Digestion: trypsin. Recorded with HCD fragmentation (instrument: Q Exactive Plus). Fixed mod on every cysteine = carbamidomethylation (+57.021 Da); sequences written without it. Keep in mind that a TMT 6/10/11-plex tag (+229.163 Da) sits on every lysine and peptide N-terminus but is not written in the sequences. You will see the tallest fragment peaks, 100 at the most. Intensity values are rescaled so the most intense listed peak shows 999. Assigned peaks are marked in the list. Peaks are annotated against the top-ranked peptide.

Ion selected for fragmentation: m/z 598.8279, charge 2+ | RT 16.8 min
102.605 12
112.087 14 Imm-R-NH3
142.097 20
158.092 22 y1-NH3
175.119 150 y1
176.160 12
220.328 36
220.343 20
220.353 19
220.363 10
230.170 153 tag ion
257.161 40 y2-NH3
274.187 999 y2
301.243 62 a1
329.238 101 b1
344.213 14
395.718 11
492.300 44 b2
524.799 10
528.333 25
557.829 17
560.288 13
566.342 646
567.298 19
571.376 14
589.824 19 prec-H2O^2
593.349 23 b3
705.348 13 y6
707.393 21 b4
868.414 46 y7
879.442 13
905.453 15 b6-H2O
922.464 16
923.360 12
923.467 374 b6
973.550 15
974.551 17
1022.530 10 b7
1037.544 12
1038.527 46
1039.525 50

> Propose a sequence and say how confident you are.
1) VYTNTDVR - 99%